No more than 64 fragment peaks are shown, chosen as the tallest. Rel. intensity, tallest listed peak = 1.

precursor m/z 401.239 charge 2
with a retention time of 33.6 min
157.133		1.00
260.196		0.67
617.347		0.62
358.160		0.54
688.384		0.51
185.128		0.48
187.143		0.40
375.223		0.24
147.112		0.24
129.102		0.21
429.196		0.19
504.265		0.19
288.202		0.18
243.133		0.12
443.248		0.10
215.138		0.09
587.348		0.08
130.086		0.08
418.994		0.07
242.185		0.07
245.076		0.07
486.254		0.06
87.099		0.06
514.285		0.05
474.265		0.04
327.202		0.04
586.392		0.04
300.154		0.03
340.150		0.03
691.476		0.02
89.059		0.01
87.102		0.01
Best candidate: LALEDLK, 0.99
Mods: none; Calculated monoisotopic mass: 800.4644 Da; Intensity explained: 83%; Bonds covered: 6 of 6; Protein match: Pyruvate dehydrogenase E1 component (aceE, A0R0B0); Residues: 442-448; Measured neutral mass: 800.463 Da
Annotated peaks:
  129.102 y1-H2O
  130.086 y1-NH3
  147.112 y1
  157.133 a2
  185.128 b2
  215.138 int(LE-CO)
  242.185 y2-H2O
  243.133 int(LE)
  245.076 int(ED)
  260.196 y2
  340.150 int(LED-H2O)
  358.160 int(LED)
  375.223 y3
  429.196 int(ALED)
  486.254 y4-H2O
  504.265 y4
  617.347 y5
  688.384 y6

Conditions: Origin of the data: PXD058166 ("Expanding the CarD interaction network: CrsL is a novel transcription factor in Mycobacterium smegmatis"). The sample comes from Mycolicibacterium smegmatis. Recorded for this sample: material: cells; genotype: CarD-FLAG; treatment: anhydrotetracycline induction; dose: 1 ng/mL anhydrotetracycline; time: stationary phase (24 h); medium: Middlebrook 7H9 with 0.2% glycerol and 0.05% Tween 80; extract: anti-FLAG immunoprecipitation eluate. The digest was prepared with trypsin. Instrument used: Orbitrap Fusion Lumos. Fragmentation used: HCD.